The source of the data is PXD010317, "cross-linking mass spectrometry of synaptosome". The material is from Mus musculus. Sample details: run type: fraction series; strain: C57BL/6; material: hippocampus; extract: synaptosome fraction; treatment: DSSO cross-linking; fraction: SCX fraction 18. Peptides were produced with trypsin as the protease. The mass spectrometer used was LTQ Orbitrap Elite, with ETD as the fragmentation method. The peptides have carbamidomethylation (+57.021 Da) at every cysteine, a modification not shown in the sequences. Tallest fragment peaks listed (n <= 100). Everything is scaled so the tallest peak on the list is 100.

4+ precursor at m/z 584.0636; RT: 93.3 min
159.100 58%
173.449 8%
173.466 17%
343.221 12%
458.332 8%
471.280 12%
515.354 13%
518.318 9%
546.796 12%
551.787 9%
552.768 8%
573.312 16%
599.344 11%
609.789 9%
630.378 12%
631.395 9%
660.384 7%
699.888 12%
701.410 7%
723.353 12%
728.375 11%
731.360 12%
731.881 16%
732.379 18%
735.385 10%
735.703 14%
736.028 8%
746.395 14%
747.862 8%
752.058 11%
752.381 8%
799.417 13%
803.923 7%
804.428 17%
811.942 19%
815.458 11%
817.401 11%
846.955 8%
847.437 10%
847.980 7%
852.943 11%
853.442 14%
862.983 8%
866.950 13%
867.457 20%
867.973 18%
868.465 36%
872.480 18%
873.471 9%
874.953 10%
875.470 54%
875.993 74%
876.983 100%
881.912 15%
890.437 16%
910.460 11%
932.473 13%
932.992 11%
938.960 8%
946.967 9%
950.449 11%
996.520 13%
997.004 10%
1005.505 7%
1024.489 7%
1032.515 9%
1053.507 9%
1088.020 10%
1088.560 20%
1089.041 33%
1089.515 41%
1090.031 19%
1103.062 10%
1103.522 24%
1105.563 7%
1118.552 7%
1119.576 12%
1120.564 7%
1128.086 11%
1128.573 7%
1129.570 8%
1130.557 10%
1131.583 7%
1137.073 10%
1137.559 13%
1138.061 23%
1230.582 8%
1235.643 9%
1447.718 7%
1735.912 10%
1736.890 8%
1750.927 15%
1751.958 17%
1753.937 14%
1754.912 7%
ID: LLTIGDANGEIQRHAEQQALR
Posterior probability: 0.99
Formula: C98H165N33O33
Monoisotopic mass: 2332.2248 Da
Mass error: +0.2 ppm
Matched intensity: 29%
Protein match: Histone-arginine methyltransferase CARM1 (Carm1, Q9WVG6)
Location: 38-58
Species: Mus musculus
Order not fixed by the main ion series: L2-I4, E10-Q12, A19-L20
Assignments: 159.100 = z1 | 868.465 = c16^2+ | 1088.560 = c20^2+ | 732.379 = z12^2+ 13C | 872.480 = c9 | 731.881 = z12^2+ | 853.442 = z15^2+ 13C | 799.417 = z7 | 515.354 = c5 | 932.473 = c17^2+ | 996.520 = c18^2+ | 630.378 = c6 | 343.221 = z3 | 471.280 = z4 | 546.796 = z9^2+ | 699.888 = c13^2+ | 728.375 = z6 | 852.943 = z15^2+ | 817.401 = z14^2+ | 910.460 = z16^2+ | 815.458 = c8 | 599.344 = z5 | 1735.912 = c16 | 735.385 = z20^3+ | 458.332 = c4 | 938.960 = z17^2+ | 803.923 = c15^2+ | 701.410 = c7